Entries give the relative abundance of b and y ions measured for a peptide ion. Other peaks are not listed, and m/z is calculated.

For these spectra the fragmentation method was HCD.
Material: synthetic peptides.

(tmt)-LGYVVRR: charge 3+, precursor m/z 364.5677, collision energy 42
• 175.119 — 100 [y1+];
• 215.648 — 2 [y3++];
• 265.182 — 3 [y4++];
• 343.254 — 39 [b1+];
• 346.714 — 2 [y5++];
• 375.224 — 12 [y6++];
• 400.276 — 97 [b2+];
• 430.288 — 5 [y3+];
• 563.339 — 32 [b3+];
• 662.407 — 3 [b4+];
• 749.442 — 6 [y6+]

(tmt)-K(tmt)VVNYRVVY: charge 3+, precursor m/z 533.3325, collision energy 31
• 182.081 — 59 [y1+];
• 281.150 — 22 [y2+];
• 294.218 — 62 [b1++];
• 343.752 — 68 [b2++];
• 393.286 — 78 [b3++];
• 450.308 — 100 [b4++];
• 531.839 — 76 [b5++];
• 699.382 — 27 [y5+];
• 708.958 — 14 [b8++];
• 813.425 — 68 [y6+];
• 912.494 — 54 [y7+];
• 1011.562 — 59 [y8+]

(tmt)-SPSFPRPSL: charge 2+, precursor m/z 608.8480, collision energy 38
• 219.134 — 9 [y2+];
• 316.187 — 59 [y3+];
• 317.202 — 91 [b1+];
• 450.751 — 3 [y8++];
• 451.258 — 97 [b6++];
• 499.785 — 3 [b7++];
• 501.287 — 25 [b3+];
• 543.301 — 19 [b8++];
• 569.341 — 22 [y5+];
• 648.355 — 75 [b4+];
• 716.409 — 12 [y6+];
• 803.441 — 9 [y7+];
• 900.494 — 100 [y8+];
• 901.509 — 41 [b6+]

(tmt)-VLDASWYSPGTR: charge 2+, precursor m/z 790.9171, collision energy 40
• 175.119 — 75 [y1+];
• 276.167 — 3 [y2+];
• 329.239 — 80 [b1+];
• 333.188 — 4 [y3+];
• 430.241 — 54 [y4+];
• 442.323 — 29 [b2+];
• 517.273 — 21 [y5+];
• 557.350 — 100 [b3+];
• 628.387 — 34 [b4+];
• 680.336 — 13 [y6+];
• 715.419 — 66 [b5+];
• 866.416 — 13 [y7+];
• 901.498 — 22 [b6+];
• 953.448 — 9 [y8+];
• 1024.485 — 74 [y9+];
• 1064.561 — 12 [b7+];
• 1139.512 — 18 [y10+];
• 1151.593 — 3 [b8+];
• 1252.596 — 22 [y11+]

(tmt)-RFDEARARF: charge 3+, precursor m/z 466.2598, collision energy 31
• 166.086 — 6 [y1+];
• 193.639 — 3 [b1++];
• 310.685 — 100 [y5++];
• 322.187 — 2 [y2+];
• 324.687 — 40 [b3++];
• 375.206 — 66 [y6++];
• 386.271 — 7 [b1+];
• 389.208 — 6 [b4++];
• 393.224 — 8 [y3+];
• 432.720 — 3 [y7++];
• 502.777 — 4 [b6++];
• 506.254 — 4 [y8++];
• 533.340 — 3 [b2+];
• 538.296 — 7 [b7++];
• 648.367 — 58 [b3+];
• 749.405 — 17 [y6+];
• 777.409 — 27 [b4+]

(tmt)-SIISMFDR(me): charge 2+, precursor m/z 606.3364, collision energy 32
• 189.135 — 100 [y1+];
• 304.162 — 2 [y2+];
• 317.202 — 17 [b1+];
• 430.286 — 14 [b2+];
• 451.230 — 1 [y3+];
• 543.370 — 11 [b3+];
• 582.270 — 1 [y4+];
• 630.402 — 9 [b4+];
• 669.302 — 3 [y5+];
• 761.443 — 4 [b5+];
• 782.387 — 3 [y6+];
• 895.471 — 1 [y7+];
• 1023.538 — 4 [b7+]

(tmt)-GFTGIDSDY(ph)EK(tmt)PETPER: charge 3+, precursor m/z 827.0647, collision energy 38
• 175.119 — 100 [y1+];
• 287.192 — 25 [b1+];
• 304.162 — 5 [y2+];
• 401.214 — 51 [y3+];
• 434.260 — 32 [b2+];
• 502.262 — 70 [y4+];
• 535.308 — 25 [b3+];
• 543.311 — 46 [y7++];
• 592.329 — 35 [b4+];
• 607.833 — 11 [y8++];
• 705.413 — 23 [b5+];
• 728.357 — 82 [y6+];
• 729.347 — 77 [y9++];
• 820.440 — 90 [b6+];
• 830.377 — 62 [y11++];
• 876.418 — 27 [b11++];
• 887.890 — 5 [y12++];
• 907.472 — 10 [b7+];
• 972.943 — 7 [y14++];
• 989.466 — 15 [b13++];
• 1022.499 — 50 [b8+];
• 1085.615 — 9 [y7+];
• 1153.037 — 20 [b16++];
• 1394.571 — 8 [b10+]

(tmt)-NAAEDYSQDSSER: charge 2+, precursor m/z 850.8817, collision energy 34
• 175.119 — 40 [y1+];
• 304.162 — 4 [y2+];
• 344.213 — 32 [b1+];
• 391.194 — 4 [y3+];
• 415.250 — 27 [b2+];
• 478.226 — 100 [y4+];
• 486.287 — 22 [b3+];
• 593.253 — 7 [y5+];
• 615.330 — 18 [b4+];
• 721.311 — 6 [y6+];
• 730.357 — 75 [b5+];
• 808.343 — 8 [y7+];
• 893.420 — 18 [b6+];
• 971.406 — 66 [y8+];
• 980.452 — 10 [b7+];
• 1086.433 — 13 [y9+];
• 1108.511 — 6 [b8+];
• 1215.476 — 9 [y10+];
• 1223.538 — 40 [b9+];
• 1286.513 — 16 [y11+];
• 1310.570 — 3 [b10+];
• 1357.550 — 13 [y12+];
• 1397.602 — 4 [b11+];
• 1526.644 — 10 [b12+]

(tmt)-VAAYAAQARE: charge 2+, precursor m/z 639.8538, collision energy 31
• 148.060 — 8 [y1+];
• 304.162 — 18 [y2+];
• 329.239 — 100 [b1+];
• 375.199 — 4 [y3+];
• 400.276 — 43 [b2+];
• 471.313 — 36 [b3+];
• 566.327 — 59 [b9++];
• 634.376 — 33 [b4+];
• 705.413 — 57 [b5+];
• 776.450 — 50 [b6+];
• 879.432 — 7 [y8+];
• 904.509 — 8 [b7+];
• 950.469 — 25 [y9+];
• 975.546 — 7 [b8+]

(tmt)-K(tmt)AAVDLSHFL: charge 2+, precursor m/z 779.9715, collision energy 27
• 279.170 — 2 [y2+];
• 416.229 — 15 [y3+];
• 472.302 — 11 [b5++];
• 503.261 — 6 [y4+];
• 528.845 — 4 [b6++];
• 572.361 — 15 [b7++];
• 587.428 — 2 [b1+];
• 616.345 — 10 [y5+];
• 640.890 — 100 [b8++];
• 658.465 — 1 [b2+];
• 714.424 — 83 [b9++];
• 729.502 — 1 [b3+];
• 731.372 — 3 [y6+];
• 828.571 — 3 [b4+];
• 943.598 — 13 [b5+];
• 972.515 — 1 [y9+];
• 1056.682 — 5 [b6+];
• 1143.714 — 12 [b7+]

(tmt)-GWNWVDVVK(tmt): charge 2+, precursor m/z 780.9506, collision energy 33
• 287.192 — 16 [b1+];
• 376.276 — 100 [y1+];
• 473.271 — 13 [b2+];
• 475.344 — 21 [y2+];
• 574.413 — 46 [y3+];
• 587.314 — 26 [b3+];
• 689.440 — 27 [y4+];
• 773.393 — 23 [b4+];
• 788.508 — 23 [y5+];
• 872.462 — 17 [b5+];
• 974.587 — 10 [y6+];
• 987.489 — 54 [b6+];
• 1086.557 — 14 [b7+];
• 1088.630 — 13 [y7+];
• 1185.625 — 19 [b8+]